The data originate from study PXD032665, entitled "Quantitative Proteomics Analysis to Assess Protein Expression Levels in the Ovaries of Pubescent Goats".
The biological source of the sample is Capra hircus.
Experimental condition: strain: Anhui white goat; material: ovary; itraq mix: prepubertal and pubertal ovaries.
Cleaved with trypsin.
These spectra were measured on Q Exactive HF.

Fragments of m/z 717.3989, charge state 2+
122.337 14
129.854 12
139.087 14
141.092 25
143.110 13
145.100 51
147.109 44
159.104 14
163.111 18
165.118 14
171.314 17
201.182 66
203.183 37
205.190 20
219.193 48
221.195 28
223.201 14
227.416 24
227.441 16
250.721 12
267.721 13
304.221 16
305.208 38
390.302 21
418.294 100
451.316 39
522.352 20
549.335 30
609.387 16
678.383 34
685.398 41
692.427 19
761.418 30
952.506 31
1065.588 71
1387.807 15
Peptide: [iTRAQ8plex]-IMEM[Oxidation]SAK[iTRAQ8plex]
Est. probability: 98%
Chemical formula: C47[13C]14H108N14[15N]2O18S2
Protein: 4-trimethylaminobutyraldehyde dehydrogenase (ALDH9A1, A0A8C2QRR7)
Location: 266-272
Species: Capra hircus
Order not shown by the fragments: none
Fragment matches: 390.302 a1 | 418.294 b1 | 451.316 y1 | 522.352 y2 | 549.335 b2 | 609.387 y3 | 678.383 b3 | 685.398 precursor-CH4SO^2 | 761.418 b4-CH4SO | 952.506 y6-CH4SO